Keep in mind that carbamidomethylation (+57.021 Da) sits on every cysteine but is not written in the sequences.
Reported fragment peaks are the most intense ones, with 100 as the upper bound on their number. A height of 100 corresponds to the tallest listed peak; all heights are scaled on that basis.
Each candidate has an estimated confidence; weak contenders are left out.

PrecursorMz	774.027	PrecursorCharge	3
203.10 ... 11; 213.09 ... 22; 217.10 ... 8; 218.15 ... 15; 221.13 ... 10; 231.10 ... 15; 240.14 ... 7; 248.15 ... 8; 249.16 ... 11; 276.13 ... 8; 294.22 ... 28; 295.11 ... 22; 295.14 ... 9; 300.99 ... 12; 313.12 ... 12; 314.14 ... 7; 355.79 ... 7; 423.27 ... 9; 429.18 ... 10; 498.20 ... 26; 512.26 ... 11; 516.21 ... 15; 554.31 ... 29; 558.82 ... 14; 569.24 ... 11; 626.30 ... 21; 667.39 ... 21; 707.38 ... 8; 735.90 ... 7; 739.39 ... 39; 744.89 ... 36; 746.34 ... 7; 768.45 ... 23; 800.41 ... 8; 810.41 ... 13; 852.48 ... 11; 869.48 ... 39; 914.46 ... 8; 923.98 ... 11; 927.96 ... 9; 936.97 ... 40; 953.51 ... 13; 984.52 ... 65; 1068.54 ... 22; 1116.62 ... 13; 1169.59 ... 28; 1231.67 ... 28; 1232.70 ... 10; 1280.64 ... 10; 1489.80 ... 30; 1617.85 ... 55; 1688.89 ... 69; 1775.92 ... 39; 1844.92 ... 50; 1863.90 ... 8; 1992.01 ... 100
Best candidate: ETFS(+79.97)SAEGTVDK(+4.03)DTTIMELR(+6.02)
Probability: 55%
Other contenders: ETFSS(+79.97)AEGTVDK(+4.03)DTTIMELR(+6.02) (confidence 35%); ETFSSAEGT(+79.97)VDK(+4.03)DTTIMELR(+6.02) (confidence 10%)
Too few site-determining ions to place the modification firmly.
Protein match: Transcriptional regulator ATRX (ATRX, P46100) | Residues: 886-905 | Taxon: Homo sapiens
Fragment annotation (top candidate):
203.10  a2
213.09  b2-18
231.10  b2
248.15  int. DK(+4.03)
294.22  y2
423.27  y3
554.31  y4
558.82  y9^2
667.39  y5
707.38  y12-18^2
735.90  y13-18^2
744.89  y13^2
768.45  y6
869.48  y7
984.52  y8
1116.62  y9
1231.67  y10
1617.85  y14
1688.89  y15
1775.92  y16
1844.92  y17-98
1992.01  y18-98

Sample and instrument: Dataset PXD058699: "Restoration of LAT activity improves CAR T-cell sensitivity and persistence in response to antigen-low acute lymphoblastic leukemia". Biological source: Homo sapiens. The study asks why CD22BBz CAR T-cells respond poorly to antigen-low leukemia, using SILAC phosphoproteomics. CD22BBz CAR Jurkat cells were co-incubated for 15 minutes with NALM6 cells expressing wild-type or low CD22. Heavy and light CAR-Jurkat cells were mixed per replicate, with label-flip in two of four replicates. Cleaved with trypsin. Acquisition instrument: Q Exactive HF-X. Fragments with a clear isotope pattern were recalculated as singly charged ions.